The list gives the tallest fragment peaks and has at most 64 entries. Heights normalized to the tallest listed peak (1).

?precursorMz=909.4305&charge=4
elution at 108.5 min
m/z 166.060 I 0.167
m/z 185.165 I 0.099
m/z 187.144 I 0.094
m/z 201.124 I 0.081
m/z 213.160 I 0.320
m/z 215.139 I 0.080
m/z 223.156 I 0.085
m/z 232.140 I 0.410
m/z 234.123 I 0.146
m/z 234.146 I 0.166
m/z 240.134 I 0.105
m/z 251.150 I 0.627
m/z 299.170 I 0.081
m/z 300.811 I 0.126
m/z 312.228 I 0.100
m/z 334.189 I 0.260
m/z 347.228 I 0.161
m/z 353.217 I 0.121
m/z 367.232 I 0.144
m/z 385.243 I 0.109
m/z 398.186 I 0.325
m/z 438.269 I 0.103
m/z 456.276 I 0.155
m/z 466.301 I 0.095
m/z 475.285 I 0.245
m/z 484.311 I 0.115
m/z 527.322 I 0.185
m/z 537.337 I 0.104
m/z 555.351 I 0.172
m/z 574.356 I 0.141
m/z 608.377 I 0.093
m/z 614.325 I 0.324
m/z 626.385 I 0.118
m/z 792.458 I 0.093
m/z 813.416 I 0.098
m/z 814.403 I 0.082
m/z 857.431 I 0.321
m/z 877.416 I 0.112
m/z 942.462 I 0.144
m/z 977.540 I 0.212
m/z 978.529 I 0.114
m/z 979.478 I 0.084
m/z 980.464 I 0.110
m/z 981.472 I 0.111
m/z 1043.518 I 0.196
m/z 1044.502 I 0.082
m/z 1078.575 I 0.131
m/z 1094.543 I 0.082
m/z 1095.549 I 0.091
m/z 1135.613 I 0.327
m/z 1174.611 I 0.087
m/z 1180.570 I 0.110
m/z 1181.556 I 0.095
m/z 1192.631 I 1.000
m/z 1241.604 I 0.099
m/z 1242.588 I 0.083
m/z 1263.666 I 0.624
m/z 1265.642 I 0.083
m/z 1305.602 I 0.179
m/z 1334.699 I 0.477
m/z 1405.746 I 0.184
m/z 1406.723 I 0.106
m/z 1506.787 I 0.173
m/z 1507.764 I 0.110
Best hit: IHM(ox)PAALVANLC(cam)DDKYNWYYHTEAQPGLDGR [0.90]
Modified residues: oxidation on M3 and carbamidomethylation on C12
Chemical formula: C161H236N44O49S2
Calculated monoisotopic mass: 3633.6769 Da
Organism: Rattus norvegicus
Precursor neutral mass: 3633.693 Da
Order not fixed by the main ion series: I1-H2, P4-Y20, A24-Q25, P26-D29, G30-R31
Identified fragments: [(223.16, "a(2)"), (232.14, "y(2)"), (240.13, "int. PAA"), (251.15, "b(2)"), (299.17, "int. ANL"), (334.19, "b(3)-CH4SO"), (353.22, "int. PAAL"), (398.19, "b(3)"), (614.33, "y(6)"), (813.42, "y(8)"), (942.46, "y(9)"), (1043.52, "y(10)"), (1180.57, "y(11)")]
Likely co-fragmented peptide: VLVTAAAGGTGQFAVQLSK [z=2] - b(2) 213.16, y(2) 234.15, b(3) 312.23, y(3) 347.23, y(4) 475.29, b(5) 484.31, b(6) 555.35, y(5) 574.36, b(7) 626.39, y(7) 792.46, y(9) 977.54, y(11) 1135.61, y(12) 1192.63, y(13) 1263.67, y(14) 1334.70, y(15) 1405.75, y(16) 1506.79

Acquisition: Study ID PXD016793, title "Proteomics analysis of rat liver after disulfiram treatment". The sample analysed here came from Rattus norvegicus. The sample: strain: Sprague-Dawley; material: liver; treatment: none (standard diet alone); dose: 0 mg/kg body weight; medium: standard diet; time: 12 weeks. The sample was digested using trypsin. Fragmentation was carried out by HCD, with Q Exactive as the instrument.